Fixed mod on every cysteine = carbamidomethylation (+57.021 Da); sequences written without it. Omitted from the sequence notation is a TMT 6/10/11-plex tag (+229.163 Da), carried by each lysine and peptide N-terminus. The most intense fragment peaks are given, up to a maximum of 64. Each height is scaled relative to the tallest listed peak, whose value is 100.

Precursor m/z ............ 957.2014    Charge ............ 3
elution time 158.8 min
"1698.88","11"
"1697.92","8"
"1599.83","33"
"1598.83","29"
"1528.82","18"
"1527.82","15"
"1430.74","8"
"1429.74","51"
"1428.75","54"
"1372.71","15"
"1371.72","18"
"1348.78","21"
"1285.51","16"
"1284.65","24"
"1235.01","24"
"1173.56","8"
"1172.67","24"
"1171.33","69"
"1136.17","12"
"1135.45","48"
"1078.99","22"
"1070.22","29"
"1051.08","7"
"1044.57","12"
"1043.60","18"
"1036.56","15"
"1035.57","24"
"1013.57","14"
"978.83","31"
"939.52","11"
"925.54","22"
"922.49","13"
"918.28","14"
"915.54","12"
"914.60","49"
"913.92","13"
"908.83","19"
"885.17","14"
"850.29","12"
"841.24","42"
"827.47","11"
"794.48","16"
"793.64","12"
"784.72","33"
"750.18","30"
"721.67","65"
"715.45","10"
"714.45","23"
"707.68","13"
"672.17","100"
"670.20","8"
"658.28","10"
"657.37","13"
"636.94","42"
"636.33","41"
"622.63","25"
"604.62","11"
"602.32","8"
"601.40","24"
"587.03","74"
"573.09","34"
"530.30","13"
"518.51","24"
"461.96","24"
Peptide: AEVQHQLHVAVGSLQESILAQVQR, probability 0.99
Molecular formula: C122[13C]4H210N37[15N]O38
Calculated mass: 2868.5773 Da
Precursor mass error: +1.8 ppm
Intensity explained: 77%
Bonds covered: 19 of 23
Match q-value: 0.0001
Source protein: Enhancer of mRNA-decapping protein 4 (EDC4, Q6P2E9)
Species: Homo sapiens
Precursor neutral mass: 2868.582 Da
Stretches of unproven order: A1-V3, V22-R24
Interpreted peaks: 461.96 [b(6) 2+]; 518.51 [b(7) 2+]; 530.30 [y(4)]; 587.03 [b(8) 2+]; 601.40 [y(5)]; 602.32 [y(5) 13C]; 636.33 [b(9) 2+]; 657.37 [b(4)]; 672.17 [b(10) 2+]; 714.45 [y(6)]; 715.45 [y(6) 13C]; 721.67 [b(11) 2+]; 750.18 [b(12) 2+]; 784.72 [b(13)-H2O 2+]; 793.64 [b(13) 2+]; 794.48 [b(5)]; 827.47 [y(7)]; 850.29 [b(14) 2+]; 913.92 [b(15) 2+]; 914.60 [y(8)]; 915.54 [y(8) 13C]; 918.28 [y(17) 2+]; 922.49 [b(6)]; 978.83 [b(16) 2+]; 1035.57 [b(7)]; 1036.56 [b(7) 13C]; 1043.60 [y(9)]; 1044.57 [y(9) 13C]; 1078.99 [b(18) 2+]; 1135.45 [b(19) 2+]; 1171.33 [y(21) 2+]; 1172.67 [b(8)]; 1173.56 [b(8) 13C]; 1235.01 [b(21) 2+]; 1284.65 [y(11)]; 1371.72 [y(12)]; 1372.71 [y(12) 13C]; 1428.75 [y(13)]; 1429.74 [y(13) 13C]; 1527.82 [y(14)]; 1528.82 [y(14) 13C]; 1598.83 [y(15)]; 1599.83 [y(15) 13C]; 1697.92 [y(16)]; 1698.88 [b(14)]

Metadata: The specimen is from Homo sapiens. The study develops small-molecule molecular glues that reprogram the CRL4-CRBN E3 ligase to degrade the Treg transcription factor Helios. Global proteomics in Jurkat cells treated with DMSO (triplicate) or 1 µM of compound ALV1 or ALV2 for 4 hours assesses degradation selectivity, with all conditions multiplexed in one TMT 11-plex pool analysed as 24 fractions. Recorded for this sample: run type: fraction series; strain: Jurkat; material: cells; health: T-cell acute lymphoblastic leukemia cell line; time: 4 hours; tmt channels: vehicle (DMSO) x3, ALV1 1 µM, ALV2 1 µM; fraction: 3. Proteolysis: trypsin. The fragmentation method was CID, and the measurements were made on Orbitrap Fusion Lumos. MS2 resolution: low (0.5 m/z tolerance).